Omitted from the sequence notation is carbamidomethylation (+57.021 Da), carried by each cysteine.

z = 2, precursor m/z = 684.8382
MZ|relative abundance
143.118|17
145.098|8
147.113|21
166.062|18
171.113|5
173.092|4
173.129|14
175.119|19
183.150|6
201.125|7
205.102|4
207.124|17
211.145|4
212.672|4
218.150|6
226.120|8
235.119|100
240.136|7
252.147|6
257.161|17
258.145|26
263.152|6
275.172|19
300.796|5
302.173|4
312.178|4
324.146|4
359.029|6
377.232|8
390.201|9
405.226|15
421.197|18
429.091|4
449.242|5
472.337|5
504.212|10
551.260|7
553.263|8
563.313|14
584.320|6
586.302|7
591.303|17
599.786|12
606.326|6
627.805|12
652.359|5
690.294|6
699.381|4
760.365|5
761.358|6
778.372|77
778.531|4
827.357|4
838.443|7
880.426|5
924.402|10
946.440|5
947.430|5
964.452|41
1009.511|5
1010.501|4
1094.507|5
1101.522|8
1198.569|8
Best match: GLPHWPQYDQK
Confidence in the match: near certain, 99%
Also possible: none
Theoretical neutral mass: 1367.6622 Da; Precursor mass error: -0.3 ppm; Bonds covered: 8 of 10; Precursor neutral mass: 1367.662 Da
Peak identities:
147.113: y(1)
275.172: y(2)
390.201: y(3)
553.263: y(4)
778.372: y(6)
964.452: y(7)
1101.522: y(8)
551.260: y(8)++
1198.569: y(9)
599.786: y(9)++
171.113: b(2)
405.226: b(4)
591.303: b(5)
1094.507: b(9)
257.161: y(2)-H2O
258.145: y(2)-NH3
760.365: y(6)-H2O
761.358: y(6)-NH3
946.440: y(7)-H2O
947.430: y(7)-NH3
143.118: a(2)
377.232: a(4)
563.313: a(5)
183.150: internal LP-CO
207.124: internal PH-CO
211.145: internal LP
226.120: internal PQ
235.119: internal PH
324.146: internal HW
421.197: internal PHW
504.212: internal PQYD

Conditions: The origin of the sample is Rattus norvegicus. Conditions of this sample: strain: Sprague-Dawley; material: liver; treatment: none (standard diet alone); dose: 0 mg/kg body weight; medium: standard diet; time: 12 weeks. Peptides were generated by digestion with trypsin. The instrument was Q Exactive, and the fragmentation method was HCD.